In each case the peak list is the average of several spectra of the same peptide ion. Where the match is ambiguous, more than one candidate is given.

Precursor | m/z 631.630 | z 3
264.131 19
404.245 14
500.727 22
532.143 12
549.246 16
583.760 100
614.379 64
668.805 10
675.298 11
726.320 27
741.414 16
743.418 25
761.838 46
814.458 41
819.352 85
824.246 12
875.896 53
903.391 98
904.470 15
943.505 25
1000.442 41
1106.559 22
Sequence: AALDADDDYEAEPLKEK 99%
Mods: none
Molecular formula: C81H125N19O33
Cleavages seen: 11 of 16
What each peak is: y3 (404.25), y5 (614.38), y11++ (668.81), y12++ (726.32), y6 (743.42), y13++ (761.84), y7 (814.46), y14++ (819.35), y15++ (875.90), y8 (943.51), y9 (1106.56)

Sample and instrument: In terms of species, the sample is from Zea mays. Fragmentation was carried out by CID.